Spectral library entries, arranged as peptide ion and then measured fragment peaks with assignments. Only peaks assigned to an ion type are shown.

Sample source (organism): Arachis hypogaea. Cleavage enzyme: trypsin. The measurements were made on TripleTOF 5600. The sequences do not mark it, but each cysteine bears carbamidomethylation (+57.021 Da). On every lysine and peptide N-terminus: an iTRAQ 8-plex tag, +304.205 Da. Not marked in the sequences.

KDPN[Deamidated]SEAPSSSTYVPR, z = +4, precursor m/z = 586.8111
- (175.1166 47) "y1"
- (255.1438 78) "y2-NH3"
- (272.1697 78) "y2"
- (305.2103 16) "whole tag"
- (371.2392 64) "y3"
- (534.2930 66) "y4"
- (632.3449 18) "b6-NH3^2"
- (635.3550 28) "y5"
- (722.3770 23) "y6"
- (737.5255 18) "b1"
- (852.5435 100) "b2"
- (878.4433 16) "y8-H2O"
- (896.4544 27) "y8"
- (975.4945 13) "y9-H2O"
- (976.4777 12) "y9-NH3"
- (993.4946 12) "y9"
- (1064.6053 57) "b4"
- (1133.6224 17) "b5-H2O"
- (1151.6432 15) "b5"
- (1252.6940 19) "a6"
- (1280.6749 38) "b6"
- (1351.7390 34) "b7"
Reliability: fairly high, 95%

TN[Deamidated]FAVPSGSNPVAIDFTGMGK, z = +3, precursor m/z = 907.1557
- (268.1643 14) "AVP internal"
- (406.2555 16) "b1"
- (451.3235 42) "y1"
- (496.2745 15) "PVAID internal"
- (508.3472 43) "y2"
- (521.2764 20) "y7-H2O^2"
- (668.3655 15) "b3"
- (696.4032 27) "y4"
- (739.3845 31) "b4"
- (797.4633 39) "y5"
- (838.4639 100) "b5"
- (932.4739 13) "y16-H2O^2"
- (944.5262 37) "y6"
- (1059.5454 31) "y7"
- (1148.6061 14) "b9-H2O"
- (1172.6173 20) "y8"
- (1243.6659 44) "y9"
- (1280.6516 28) "b10"
Reliability: fairly high, 95%

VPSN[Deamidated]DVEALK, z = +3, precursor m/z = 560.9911
- (102.0537 8) "imm(E)"
- (300.1161 8) "PSN[Deamidated] internal"
- (374.2290 6) "y4-NH3^2"
- (376.2837 10) "a1"
- (404.2774 100) "b1"
- (415.1427 23) "PSN[Deamidated]D internal"
- (451.3161 46) "y1"
- (501.3357 5) "b2"
- (564.3965 18) "y2"
- (635.4407 11) "y3"
- (643.2514 5) "PSN[Deamidated]DVE internal"
- (818.4132 21) "b5"
- (917.4891 10) "b6"
Reliability: fairly high, 95%